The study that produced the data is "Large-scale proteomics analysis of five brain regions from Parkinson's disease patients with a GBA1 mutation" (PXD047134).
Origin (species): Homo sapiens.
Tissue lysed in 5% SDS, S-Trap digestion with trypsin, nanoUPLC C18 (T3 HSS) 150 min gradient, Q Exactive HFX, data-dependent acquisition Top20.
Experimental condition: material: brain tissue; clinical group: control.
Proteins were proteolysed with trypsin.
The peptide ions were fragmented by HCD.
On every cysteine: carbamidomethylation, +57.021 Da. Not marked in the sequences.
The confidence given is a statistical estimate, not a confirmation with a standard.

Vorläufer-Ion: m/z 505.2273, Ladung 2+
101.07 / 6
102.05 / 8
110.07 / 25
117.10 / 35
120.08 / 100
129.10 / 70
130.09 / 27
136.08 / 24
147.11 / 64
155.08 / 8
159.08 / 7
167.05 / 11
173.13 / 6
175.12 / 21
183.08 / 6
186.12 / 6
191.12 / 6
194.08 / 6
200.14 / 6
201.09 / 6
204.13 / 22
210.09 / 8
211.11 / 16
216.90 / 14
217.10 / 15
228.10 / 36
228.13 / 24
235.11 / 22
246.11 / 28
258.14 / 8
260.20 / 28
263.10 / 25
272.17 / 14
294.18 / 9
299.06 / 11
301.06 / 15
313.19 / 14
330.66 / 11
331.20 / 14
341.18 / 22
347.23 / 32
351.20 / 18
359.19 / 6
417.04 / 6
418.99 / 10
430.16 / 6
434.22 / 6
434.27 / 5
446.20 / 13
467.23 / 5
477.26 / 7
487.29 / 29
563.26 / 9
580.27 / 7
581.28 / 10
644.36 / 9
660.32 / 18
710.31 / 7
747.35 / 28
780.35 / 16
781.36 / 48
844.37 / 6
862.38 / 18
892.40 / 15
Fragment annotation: 102.05 = immonium E, 120.08 = immonium F, 129.10 = y(1)-H2O, 130.09 = y(1)-NH3, 147.11 = y(1), 235.11 = a(2), 258.14 = y(2)-H2O, 263.10 = b(2), 330.66 = y(6) 2+, 434.22 = y(4), 563.26 = y(5), 660.32 = y(6), 747.35 = y(7), 844.37 = y(8)-H2O, 862.38 = y(8)
Leading candidate: FDSPESAEK [very high, 99%]
Chemical formula: C43H64N10O18; Monoisotopic mass: 1008.4400 Da; Matched intensity: 37%; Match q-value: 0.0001; Order not shown by the fragments: S6-E8